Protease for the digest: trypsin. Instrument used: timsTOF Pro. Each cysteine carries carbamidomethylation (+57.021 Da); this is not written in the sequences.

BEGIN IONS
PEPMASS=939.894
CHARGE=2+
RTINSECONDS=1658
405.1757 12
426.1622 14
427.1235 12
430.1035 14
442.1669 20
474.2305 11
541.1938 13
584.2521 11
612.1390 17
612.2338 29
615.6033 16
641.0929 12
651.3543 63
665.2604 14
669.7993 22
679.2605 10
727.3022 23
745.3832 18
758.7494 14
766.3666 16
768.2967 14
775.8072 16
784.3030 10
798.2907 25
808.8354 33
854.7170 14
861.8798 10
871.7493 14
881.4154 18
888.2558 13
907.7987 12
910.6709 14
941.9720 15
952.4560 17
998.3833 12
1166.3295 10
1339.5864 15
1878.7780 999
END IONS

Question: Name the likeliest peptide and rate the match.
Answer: FDYDAADEADDEPLHR [99%]

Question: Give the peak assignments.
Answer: b3 426.1622; b4 541.1938; b5 612.2338; y5 651.3543; b6-18 665.2604; y12(2+) 669.7993; y13(2+) 727.3022; b7 798.2907; y14(2+) 808.8354; y7 881.4154; y8 952.4560; b9 998.3833; prec 1878.7780

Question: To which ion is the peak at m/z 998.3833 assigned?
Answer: m/z 998.3833 is b9: the first 9 residues (FDYDAADEA), charge 1+.

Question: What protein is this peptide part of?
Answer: Uncharacterized protein (CCNA_01520, A0A0H3C9L7), residues 76 to 91.

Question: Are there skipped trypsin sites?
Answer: No site was missed.

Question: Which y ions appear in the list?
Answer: y5, y7, y8, y12, y13 and y14.